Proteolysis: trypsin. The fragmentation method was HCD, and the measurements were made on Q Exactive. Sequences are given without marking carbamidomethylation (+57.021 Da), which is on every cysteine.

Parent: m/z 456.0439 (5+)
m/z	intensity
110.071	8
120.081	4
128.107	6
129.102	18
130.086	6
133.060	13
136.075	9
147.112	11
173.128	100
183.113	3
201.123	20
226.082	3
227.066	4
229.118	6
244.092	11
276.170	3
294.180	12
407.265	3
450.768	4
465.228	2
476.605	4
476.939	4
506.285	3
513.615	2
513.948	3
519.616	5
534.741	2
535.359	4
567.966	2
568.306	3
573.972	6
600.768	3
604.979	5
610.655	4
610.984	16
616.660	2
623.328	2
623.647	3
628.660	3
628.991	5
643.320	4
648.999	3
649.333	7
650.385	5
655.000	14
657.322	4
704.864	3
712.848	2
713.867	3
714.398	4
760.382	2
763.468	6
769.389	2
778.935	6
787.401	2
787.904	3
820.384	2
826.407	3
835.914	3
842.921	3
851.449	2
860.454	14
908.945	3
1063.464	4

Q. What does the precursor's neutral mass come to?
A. With 1.00728 as the proton mass, (m/z − 1.00728) × 5 = 2275.183 Da.

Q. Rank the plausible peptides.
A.
- SIIDQYELREEHLDKIFK	0.99

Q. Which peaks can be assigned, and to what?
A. 147.112 (y_1), 294.180 (y_2), 407.265 (y_3), 535.359 (y_4), 650.385 (y_5), 763.468 (y_6), 450.768 (y_7(2+)), 714.398 (y_11(2+)), 476.605 (y_11(3+)), 519.616 (y_12(3+)), 860.454 (y_13(2+)), 573.972 (y_13(3+)), 616.660 (y_14(3+)), 655.000 (y_15(3+)), 201.123 (b_2), 129.102 (y_1-18), 130.086 (y_1-17), 276.170 (y_2-18), 506.285 (y_8-18(2+)), 851.449 (y_13-18(2+)), 183.113 (b_2-18), 173.128 (a_2), 229.118 (int ID), 244.092 (int DQ), 110.071 (Imm-H), 120.081 (Imm-F), 136.075 (Imm-Y), 476.939 (y_11(3+) M+1)

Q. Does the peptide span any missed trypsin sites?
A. The enzyme failed to cut after R9 and K15, giving a count of 2.

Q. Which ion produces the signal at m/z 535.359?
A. m/z 535.359 = y_4; the last 4 residues (KIFK), charge 1+.

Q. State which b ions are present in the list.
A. b2.

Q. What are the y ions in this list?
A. y1, y2, y3, y4, y5, y6, y7, y11, y12, y13, y14 and y15.